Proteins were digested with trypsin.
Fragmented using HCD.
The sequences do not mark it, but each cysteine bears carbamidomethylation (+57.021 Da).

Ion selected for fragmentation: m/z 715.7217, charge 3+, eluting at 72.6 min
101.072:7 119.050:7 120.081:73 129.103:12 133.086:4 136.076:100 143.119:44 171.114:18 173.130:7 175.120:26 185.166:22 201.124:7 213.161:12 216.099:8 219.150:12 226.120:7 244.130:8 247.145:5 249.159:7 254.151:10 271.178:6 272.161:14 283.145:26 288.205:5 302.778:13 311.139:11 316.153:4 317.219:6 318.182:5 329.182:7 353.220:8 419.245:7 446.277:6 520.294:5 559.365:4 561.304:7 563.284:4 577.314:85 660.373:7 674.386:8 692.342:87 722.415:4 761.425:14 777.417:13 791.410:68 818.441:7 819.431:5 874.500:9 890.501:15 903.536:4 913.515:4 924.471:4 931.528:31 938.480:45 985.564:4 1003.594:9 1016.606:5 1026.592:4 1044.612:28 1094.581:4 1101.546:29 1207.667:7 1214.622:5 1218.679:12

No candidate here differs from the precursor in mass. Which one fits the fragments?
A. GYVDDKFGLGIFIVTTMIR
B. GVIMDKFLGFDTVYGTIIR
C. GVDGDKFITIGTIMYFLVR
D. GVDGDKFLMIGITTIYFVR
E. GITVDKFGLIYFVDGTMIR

Answer: E
A count of matched b and y ions gives 5 for A, 6 for B, 1 for C, 1 for D and 17 for E.

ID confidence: near certain
Marked peaks: 136.08 = immonium Y | 692.34 = y6 | 577.31 = y5 | 120.08 = immonium F | 791.41 = y7 | 938.48 = y8 | 143.12 = a2 | 931.53 = b9 | 1101.55 = y9 | 1044.61 = b10 | 175.12 = y1 | 283.15 = internal YF-CO | 171.11 = b2 | 272.16 = b3 | 761.43 = b7 | 219.15 = internal FV-CO | 311.14 = internal YF | 254.15 = b3-H2O | 353.22 = b4-H2O | 244.13 = internal DK | 201.12 = internal TV | 1207.67 = b11 | 173.13 = internal TV-CO | 818.44 = b8 | 419.25 = y3 | 271.18 = y2-NH3 | 446.28 = internal KFGL | 520.29 = y4 | 288.21 = y2 | 1214.62 = y10 | 247.15 = internal FV | 318.18 = internal FGL | 903.54 = a9 | 913.52 = b9-H2O | 1026.59 = b10-H2O | 316.15 = internal TVD